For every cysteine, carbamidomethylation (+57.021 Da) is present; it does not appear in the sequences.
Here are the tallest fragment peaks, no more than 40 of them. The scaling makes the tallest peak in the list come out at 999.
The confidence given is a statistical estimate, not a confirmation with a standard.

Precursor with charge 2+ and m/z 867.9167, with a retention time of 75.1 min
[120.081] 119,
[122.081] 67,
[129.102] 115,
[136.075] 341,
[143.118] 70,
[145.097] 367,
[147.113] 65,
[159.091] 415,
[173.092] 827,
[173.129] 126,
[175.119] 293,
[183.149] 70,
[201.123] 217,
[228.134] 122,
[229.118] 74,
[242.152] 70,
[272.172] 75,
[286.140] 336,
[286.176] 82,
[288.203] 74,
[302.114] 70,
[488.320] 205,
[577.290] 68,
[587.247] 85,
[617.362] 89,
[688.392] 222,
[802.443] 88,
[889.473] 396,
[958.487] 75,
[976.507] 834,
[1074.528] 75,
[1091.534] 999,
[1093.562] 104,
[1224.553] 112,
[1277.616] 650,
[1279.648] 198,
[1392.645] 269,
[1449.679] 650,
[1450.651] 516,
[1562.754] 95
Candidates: {"TALGDWDSSNAESLIR": "99%"}
Formula: C73H115N21O28 | Theoretical neutral mass: 1733.8220 Da | Cleavages seen: 12 of 15 | Source protein: Heparanase-like protein 3 (A0A3Q7INV1) | Protein positions: 175-190 | Species: Solanum lycopersicum | Neutral mass: 1733.819 Da
Fragment annotation:
m/z 175.119: y1
m/z 288.203: y2
m/z 488.320: y4
m/z 617.362: y5
m/z 802.443: y7
m/z 889.473: y8
m/z 976.507: y9
m/z 1091.534: y10
m/z 1277.616: y11
m/z 1392.645: y12
m/z 1562.754: y14
m/z 173.092: b2
m/z 286.176: b3
m/z 958.487: y9-H2O
m/z 145.097: a2
m/z 173.129: int. SL-CO
m/z 201.123: int. SL
m/z 242.152: int. ALG
m/z 286.140: int. LGD
m/z 302.114: int. DW
m/z 159.091: imm. W

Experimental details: Species sampled: Solanum lycopersicum. Protein cleavage by trypsin. Instrument of acquisition: Q Exactive.